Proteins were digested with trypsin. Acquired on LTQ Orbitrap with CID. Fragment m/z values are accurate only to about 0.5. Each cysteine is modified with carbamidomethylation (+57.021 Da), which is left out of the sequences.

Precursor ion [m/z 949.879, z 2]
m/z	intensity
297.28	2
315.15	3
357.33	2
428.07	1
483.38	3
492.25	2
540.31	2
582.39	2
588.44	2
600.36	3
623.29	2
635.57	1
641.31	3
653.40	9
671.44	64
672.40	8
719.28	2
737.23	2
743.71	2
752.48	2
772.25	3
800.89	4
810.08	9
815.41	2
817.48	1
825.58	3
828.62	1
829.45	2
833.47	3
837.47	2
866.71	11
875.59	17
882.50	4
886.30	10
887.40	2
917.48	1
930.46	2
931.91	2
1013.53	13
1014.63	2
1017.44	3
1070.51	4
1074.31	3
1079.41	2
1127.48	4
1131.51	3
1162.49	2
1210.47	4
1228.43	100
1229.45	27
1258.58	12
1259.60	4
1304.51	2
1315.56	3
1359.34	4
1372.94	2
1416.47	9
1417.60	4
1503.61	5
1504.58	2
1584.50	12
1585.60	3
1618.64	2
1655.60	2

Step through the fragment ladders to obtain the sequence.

Precursor m/z = 949.879, charge = 2+, neutral mass = 1897.743 Da.

y series read C-terminus first; origin at water plus a proton (19.018):
y? 641.31: +622.29 = a stretch that the mass alone does not identify
y? 772.25: +130.94 = M
y? 829.45: +57.20 = G
y? 886.30: +56.85 = G
y? 1017.44: +131.14 = M
y? 1074.31: +56.87 = G
y? 1131.51: +57.20 = G
y? 1228.43: +96.92 = P
y? 1359.34: +130.91 = M
y? 1416.47: +57.13 = G
y? 1584.50: +168.03 = tentatively A + P, order unknown
y? 1655.60: +71.10 = A
Remainder from the last y ion to MH+: 243.15 = tentatively D + K/Q, or E + N, or G + W, or R + S, order unknown

Beginning at a proton (1.007), read the b ions from the N-terminus:
b? 315.15: +314.14 = tentatively K/Q + W, order unknown
b? 483.38: +168.23 = tentatively A + P, order unknown
b? 540.31: +56.93 = G
b? 671.44: +131.13 = M
b? 825.58: +154.14 = tentatively G + P, order unknown
b? 882.50: +56.92 = G
b? 1013.53: +131.03 = M
b? 1070.51: +56.98 = G
b? 1127.48: +56.97 = G
b? 1258.58: +131.10 = M
b? 1315.56: +56.98 = G
b? 1503.61: +188.05 = tentatively G + M, or S + T, order unknown
b? 1618.64: +115.03 = D
End of the b ladder to MH+ - H2O: 262.10 = tentatively D + F, or D + M(+15.99), or M + M, or V + Y, order unknown

Result: [243.15 Da]A[168.23 Da]GMPGGMGGMG[188.05 Da]D[262.10 Da], incomplete where a mass is shown.

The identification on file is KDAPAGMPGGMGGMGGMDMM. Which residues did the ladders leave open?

KD weighs 243.122, for the gap of 243.15.
PA weighs 168.090, for the gap of 168.23.
GM weighs 188.062, for the gap of 188.05.
MM weighs 262.081, for the gap of 262.10.
Its calculated mass is 1897.732 Da, and the precursor gives 1897.743.

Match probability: 99%
Matched peaks:
- y6, 641.31
- y7, 772.25
- y8, 829.45
- y9, 886.30
- y10, 1017.44
- y11, 1074.31
- y12, 1131.51
- y13, 1228.43
- y14, 1359.34
- y15, 1416.47
- y17, 1584.50
- y18, 1655.60
- b3, 315.15
- b5, 483.38
- b6, 540.31
- b7, 671.44
- b9, 825.58
- b10, 882.50
- b11, 1013.53
- b12, 1070.51
- b13, 1127.48
- b14, 1258.58
- b15, 1315.56
- b17, 1503.61
- b18, 1618.64
- b18²⁺, 810.08
- b19²⁺, 875.59
- y13-H2O, 1210.47
- b7-H2O, 653.40
- b7 13C, 672.40
- y9 13C, 887.40
- b11 13C, 1014.63
- y13 13C, 1229.45
- b14 13C, 1259.60
- y15 13C, 1417.60
- b17 13C, 1504.58
- y17 13C, 1585.60